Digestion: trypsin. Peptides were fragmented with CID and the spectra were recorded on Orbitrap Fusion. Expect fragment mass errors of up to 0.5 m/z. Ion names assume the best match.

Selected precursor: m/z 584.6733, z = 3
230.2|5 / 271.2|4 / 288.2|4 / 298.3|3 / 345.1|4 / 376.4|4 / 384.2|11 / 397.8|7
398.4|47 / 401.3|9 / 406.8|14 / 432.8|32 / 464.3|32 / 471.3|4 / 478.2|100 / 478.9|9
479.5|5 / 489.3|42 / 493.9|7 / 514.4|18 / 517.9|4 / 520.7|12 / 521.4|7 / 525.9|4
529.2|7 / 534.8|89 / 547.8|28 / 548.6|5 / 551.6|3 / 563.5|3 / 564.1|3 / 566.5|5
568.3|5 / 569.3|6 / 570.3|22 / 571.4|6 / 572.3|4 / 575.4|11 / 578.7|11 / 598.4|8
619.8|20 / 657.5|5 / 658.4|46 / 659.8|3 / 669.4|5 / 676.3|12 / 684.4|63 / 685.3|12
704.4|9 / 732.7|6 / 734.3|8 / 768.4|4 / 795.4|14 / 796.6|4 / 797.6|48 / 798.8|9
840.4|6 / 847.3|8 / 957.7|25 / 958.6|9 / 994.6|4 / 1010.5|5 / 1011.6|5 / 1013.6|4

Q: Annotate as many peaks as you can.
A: 271.2 (y2-NH3) | 288.2 (y2) | 345.1 (b1) | 384.2 (y3-NH3) | 398.4 (b5++) | 401.3 (y3) | 478.2 (b6++) | 479.5 (y8++) | 514.4 (y4) | 534.8 (b7++) | 547.8 (y9++) | 575.4 (b8-H2O++) | 578.7 (precursor-H2O+++) | 619.8 (b9++) | 658.4 (b4) | 676.3 (b10++) | 684.4 (y6) | 685.3 (y6 M+1) | 704.4 (y12++) | 795.4 (b5) | 797.6 (y7) | 798.8 (y7 M+1) | 957.7 (y8) | 958.6 (y8 M+1)

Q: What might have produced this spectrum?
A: (+229.16)-DLAEHC(+57.02)LVAILLR (confidence 99%)

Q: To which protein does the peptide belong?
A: Non-SMC condensin II complex subunit D3 L homeolog (PAPYR_733, A0ABQ8V0W3), residues 1526 to 1538.